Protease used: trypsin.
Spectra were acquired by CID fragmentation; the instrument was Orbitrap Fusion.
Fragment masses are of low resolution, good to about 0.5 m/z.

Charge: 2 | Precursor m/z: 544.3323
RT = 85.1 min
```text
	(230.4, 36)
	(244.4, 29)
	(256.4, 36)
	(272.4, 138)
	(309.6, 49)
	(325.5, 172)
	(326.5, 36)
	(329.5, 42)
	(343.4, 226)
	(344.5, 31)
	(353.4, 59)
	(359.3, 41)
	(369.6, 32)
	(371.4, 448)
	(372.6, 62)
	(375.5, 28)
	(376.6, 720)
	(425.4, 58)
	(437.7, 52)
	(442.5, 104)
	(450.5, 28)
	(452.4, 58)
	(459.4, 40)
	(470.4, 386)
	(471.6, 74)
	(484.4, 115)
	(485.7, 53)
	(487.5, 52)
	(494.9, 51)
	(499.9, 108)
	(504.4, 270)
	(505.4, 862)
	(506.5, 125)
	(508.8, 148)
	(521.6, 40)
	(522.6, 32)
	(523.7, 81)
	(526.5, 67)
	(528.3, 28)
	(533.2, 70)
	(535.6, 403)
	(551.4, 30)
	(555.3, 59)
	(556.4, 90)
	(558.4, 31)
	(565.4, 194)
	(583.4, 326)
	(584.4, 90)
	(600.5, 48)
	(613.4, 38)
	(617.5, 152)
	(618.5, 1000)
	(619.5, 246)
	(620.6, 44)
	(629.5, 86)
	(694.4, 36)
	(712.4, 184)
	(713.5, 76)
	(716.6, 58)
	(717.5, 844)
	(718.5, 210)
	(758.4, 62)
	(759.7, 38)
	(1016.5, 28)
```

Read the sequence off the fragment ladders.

The precursor ion (m/z 544.3323, charge 2+) has a neutral mass of 1086.650 Da.

From the C-terminus, the y series, with water plus one proton (19.018) as its origin:
y1 376.6: +357.6 = K(+229.16)
y2 505.4: +128.8 = E
y3 618.5: +113.1 = L/I
y4 717.5: +99.0 = V
Intact peptide (MH+) less the final y ion: 370.2 = an unread stretch

b ladder as read from the N-terminus, with a proton (1.007) as the base:
b 272.4: +271.4 = possibly D + R
b 371.4: +99.0 = V
b 470.4: +99.0 = V
b 583.4: +113.0 = L/I
b 712.4: +129.0 = E
End of the b ladder to MH+ - H2O: 357.2 = K(+229.16)

Partial sequence: {271.4}VVLEK(+229.16). Mass does not tell L from I, so L stands for either.

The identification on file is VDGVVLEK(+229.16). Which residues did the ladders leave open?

The gap of 271.4 is VDG, calculated 271.117.
Its calculated mass is 1086.649 Da, and the precursor gives 1086.650.

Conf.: 99%
Labelled peaks: 272.4: b3 | 353.4: b4-18 | 371.4: b4 | 372.6: b4 13C | 376.6: y1 | 442.5: a5 | 452.4: b5-18 | 470.4: b5 | 471.6: b5 13C | 487.5: y2-18 | 494.9: y7^2 | 505.4: y2 | 506.5: y2 13C | 535.6: prec-18^2 | 565.4: b6-18 | 583.4: b6 | 584.4: b6 13C | 600.5: y3-18 | 618.5: y3 | 619.5: y3 13C | 694.4: b7-18 | 712.4: b7 | 713.5: b7 13C | 717.5: y4 | 718.5: y4 13C